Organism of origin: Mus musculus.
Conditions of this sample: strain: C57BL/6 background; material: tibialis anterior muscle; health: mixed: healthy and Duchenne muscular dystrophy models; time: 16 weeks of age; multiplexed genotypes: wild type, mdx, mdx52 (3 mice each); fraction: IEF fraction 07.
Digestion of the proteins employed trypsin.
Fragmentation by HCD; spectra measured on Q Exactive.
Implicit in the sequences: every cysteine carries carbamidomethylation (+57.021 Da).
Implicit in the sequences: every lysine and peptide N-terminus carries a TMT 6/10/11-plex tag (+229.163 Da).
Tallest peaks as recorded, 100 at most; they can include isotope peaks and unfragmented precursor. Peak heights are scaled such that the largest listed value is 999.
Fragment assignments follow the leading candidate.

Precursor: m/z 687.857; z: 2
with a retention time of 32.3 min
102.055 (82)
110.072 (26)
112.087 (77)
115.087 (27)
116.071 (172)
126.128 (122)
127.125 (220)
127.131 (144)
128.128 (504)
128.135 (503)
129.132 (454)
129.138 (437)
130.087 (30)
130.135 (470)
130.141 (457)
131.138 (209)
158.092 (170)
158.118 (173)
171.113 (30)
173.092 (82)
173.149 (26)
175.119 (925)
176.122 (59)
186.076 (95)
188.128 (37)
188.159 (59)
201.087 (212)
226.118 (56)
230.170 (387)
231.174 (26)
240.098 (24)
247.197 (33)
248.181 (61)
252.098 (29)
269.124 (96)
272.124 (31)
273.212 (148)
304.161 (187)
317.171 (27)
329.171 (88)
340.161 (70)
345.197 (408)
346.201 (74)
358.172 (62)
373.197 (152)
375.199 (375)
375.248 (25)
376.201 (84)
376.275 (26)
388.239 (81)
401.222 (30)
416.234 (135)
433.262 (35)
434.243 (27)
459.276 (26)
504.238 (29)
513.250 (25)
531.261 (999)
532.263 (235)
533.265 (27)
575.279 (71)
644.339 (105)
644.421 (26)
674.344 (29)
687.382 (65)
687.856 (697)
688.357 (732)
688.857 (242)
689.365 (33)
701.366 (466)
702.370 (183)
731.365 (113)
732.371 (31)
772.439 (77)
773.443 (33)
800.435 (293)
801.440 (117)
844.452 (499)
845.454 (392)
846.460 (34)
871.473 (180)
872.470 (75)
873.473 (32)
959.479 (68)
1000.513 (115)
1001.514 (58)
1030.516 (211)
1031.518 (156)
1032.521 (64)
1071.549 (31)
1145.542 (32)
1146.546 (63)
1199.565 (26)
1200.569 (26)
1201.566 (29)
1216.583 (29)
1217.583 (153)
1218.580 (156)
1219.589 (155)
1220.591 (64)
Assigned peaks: 102.055 = imm(E); 112.087 = imm(R-NH3); 126.128 = reporter; 127.125 = reporter; 127.131 = reporter; 128.128 = reporter; 128.135 = reporter; 129.132 = reporter; 129.138 = reporter; 130.135 = reporter; 130.141 = reporter; 131.138 = reporter; 158.092 = y1-NH3; 171.113 = int(IG); 173.092 = int(AE-CO); 175.119 = y1; 176.122 = y1 isotope; 201.087 = int(AE); 230.170 = intact tag; 231.174 = intact tag isotope; 272.124 = int(AEA); 304.161 = y2; 345.197 = b1; 346.201 = b1 isotope; 358.172 = y3-NH3; 375.199 = y3; 376.201 = y3 isotope; 388.239 = a2; 416.234 = b2; 504.238 = y4; 513.250 = b3-H2O; 531.261 = b3; 532.263 = b3 isotope; 533.265 = b3 2nd isotope; 575.279 = y5; 644.339 = b4; 674.344 = y6; 687.856 = prec++; 688.357 = prec++ isotope; 688.857 = prec++ 2nd isotope; 689.365 = prec++ 3rd isotope; 701.366 = b5; 702.370 = b5 isotope; 731.365 = y7; 732.371 = y7 isotope; 772.439 = a6; 773.443 = a6 isotope; 800.435 = b6; 801.440 = b6 isotope; 844.452 = y8; 845.454 = y8 isotope; 846.460 = y8 2nd isotope; 871.473 = b7; 872.470 = b7 isotope; 873.473 = b7 2nd isotope; 959.479 = y9; 1000.513 = b8; 1001.514 = b8 isotope; 1030.516 = y10; 1031.518 = y10 isotope; 1032.521 = y10 2nd isotope; 1071.549 = b9
Candidates: {"DADIGVAEAER": "99%"}
PTMs: only the fixed ones | Calculated mass: 1373.6990 Da | Share of listed intensity explained: 85% | Cleavages seen: 10 of 10 | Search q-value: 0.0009 | Protein match: Flotillin-2 (Flot2, Q60634) | Protein positions: 178-188 | Order not shown by the fragments: none